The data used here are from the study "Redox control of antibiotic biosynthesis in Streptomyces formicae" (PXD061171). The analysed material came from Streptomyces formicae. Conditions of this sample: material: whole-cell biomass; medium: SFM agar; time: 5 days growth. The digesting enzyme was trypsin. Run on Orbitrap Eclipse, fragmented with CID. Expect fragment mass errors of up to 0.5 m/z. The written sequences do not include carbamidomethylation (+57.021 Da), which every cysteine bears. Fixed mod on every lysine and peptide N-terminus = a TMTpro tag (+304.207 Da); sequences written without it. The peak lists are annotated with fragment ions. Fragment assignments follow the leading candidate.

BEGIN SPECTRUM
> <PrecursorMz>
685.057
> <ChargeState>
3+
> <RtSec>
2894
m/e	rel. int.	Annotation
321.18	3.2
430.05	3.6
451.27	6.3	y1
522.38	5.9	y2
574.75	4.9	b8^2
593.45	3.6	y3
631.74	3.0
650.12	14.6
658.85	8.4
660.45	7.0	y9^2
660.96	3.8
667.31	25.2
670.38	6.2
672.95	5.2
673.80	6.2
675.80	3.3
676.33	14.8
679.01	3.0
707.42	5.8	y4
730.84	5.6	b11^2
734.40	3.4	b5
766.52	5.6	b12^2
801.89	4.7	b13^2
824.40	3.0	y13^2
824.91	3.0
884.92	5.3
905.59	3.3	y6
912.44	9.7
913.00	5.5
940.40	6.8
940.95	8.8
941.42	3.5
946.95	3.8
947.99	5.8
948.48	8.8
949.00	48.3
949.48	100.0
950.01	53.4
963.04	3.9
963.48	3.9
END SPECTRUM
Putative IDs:
#1 TGAAEREEVVNAAK, probability 90%
PTMs: only the fixed ones; Elemental formula: C75[13C]14H151N21[15N]4O29; Calculated monoisotopic mass: 2052.1461 Da; Matched intensity: 14%; Backbone bonds with an ion: 7 of 13; Protein: beta-N-acetylhexosaminidase (KY5_2925c, A0A291Q8Z3); Position in protein: 395-408; Taxon: Streptomyces formicae; Measured neutral mass: 2052.149 Da; Order not fixed by the main ion series: G2-E5, R6-E8